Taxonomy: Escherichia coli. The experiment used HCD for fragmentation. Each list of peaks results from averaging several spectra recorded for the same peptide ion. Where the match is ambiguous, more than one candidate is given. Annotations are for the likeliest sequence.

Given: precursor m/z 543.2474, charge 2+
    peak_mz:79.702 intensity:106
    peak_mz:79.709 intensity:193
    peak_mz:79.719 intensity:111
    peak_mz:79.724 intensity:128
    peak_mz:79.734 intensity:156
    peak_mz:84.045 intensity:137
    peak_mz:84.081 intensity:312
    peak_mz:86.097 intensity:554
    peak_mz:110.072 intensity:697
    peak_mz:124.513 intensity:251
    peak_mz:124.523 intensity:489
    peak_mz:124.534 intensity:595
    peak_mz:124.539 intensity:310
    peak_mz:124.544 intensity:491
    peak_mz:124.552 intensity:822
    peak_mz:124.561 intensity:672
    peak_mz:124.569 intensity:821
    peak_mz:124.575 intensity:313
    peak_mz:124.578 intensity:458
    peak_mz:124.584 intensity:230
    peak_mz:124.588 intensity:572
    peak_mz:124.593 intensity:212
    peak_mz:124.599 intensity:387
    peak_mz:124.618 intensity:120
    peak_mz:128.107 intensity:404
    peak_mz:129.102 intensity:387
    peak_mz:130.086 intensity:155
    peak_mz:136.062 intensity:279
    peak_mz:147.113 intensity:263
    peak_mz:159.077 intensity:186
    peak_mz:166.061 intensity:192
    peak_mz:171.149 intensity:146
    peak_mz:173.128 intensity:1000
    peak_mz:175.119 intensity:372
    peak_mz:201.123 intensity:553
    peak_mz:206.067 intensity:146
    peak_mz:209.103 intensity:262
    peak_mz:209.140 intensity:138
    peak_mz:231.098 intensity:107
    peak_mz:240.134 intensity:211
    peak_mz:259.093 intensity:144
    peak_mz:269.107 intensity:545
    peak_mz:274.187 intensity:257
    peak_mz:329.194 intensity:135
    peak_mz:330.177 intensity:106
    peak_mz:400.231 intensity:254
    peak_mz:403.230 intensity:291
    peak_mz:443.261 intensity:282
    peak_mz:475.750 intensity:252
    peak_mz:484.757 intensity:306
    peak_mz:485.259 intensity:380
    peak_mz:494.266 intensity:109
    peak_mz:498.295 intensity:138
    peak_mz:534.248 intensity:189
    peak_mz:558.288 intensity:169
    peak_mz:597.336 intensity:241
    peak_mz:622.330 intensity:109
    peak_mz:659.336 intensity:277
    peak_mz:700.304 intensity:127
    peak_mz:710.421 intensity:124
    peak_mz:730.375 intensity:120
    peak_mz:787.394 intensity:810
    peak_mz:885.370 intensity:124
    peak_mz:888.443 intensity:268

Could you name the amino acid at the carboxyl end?
K, lysine.

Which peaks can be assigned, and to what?
147.11 y1, 885.37 y8, 201.12 b2, 329.19 b4, 129.10 y1-H2O, 130.09 y1-NH3, 330.18 y3-H3PO4, 443.26 y4-H3PO4, 558.29 y5-H3PO4, 659.34 y6-H3PO4, 730.38 y7-H3PO4, 787.39 y8-H3PO4, 888.44 y9-H3PO4, 240.13 b3-H2O, 173.13 a2, 494.27 precursor-H3PO4++, 534.25 precursor-H2O++, 84.08 immonium K-NH3, 86.10 immonium L/I

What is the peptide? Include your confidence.
1. VTGATDLS(+79.97)NK (0.99)